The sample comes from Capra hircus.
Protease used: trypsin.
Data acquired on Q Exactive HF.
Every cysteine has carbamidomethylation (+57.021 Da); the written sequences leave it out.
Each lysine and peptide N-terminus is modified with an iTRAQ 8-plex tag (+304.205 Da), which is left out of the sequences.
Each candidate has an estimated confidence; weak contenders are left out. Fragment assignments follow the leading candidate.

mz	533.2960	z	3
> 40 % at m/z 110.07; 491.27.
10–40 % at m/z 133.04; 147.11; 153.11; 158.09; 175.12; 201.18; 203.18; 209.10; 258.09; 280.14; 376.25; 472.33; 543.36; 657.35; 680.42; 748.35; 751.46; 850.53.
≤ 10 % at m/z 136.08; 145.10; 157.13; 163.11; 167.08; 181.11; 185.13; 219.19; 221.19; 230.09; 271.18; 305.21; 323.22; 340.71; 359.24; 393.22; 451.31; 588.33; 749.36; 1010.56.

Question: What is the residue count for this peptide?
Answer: It has 12 residues.

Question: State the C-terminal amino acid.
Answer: Arginine, symbol R.

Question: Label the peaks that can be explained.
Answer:
175.12 y1
359.24 y3
472.33 y4
543.36 y5
680.42 y6
340.71 y6++
751.46 y7
850.53 y8
1010.56 y9
376.25 b1
491.27 b2
588.33 b3
158.09 y1-NH3
271.18 y2-NH3
157.13 int. AL-CO
181.11 int. AH-CO
185.13 int. AL
209.10 int. AH
230.09 int. PC-CO
258.09 int. PC
280.14 int. AHA
393.22 int. AHAL
110.07 imm(H)
133.04 imm(C(cam))

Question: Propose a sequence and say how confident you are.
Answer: ADPCVAHALALR
Probability correct: 99%
Alternatives: none in contention

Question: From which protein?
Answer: PCI domain-containing protein (A0A8C2RZE1), residues 717 to 728 (shared; other genes: 3).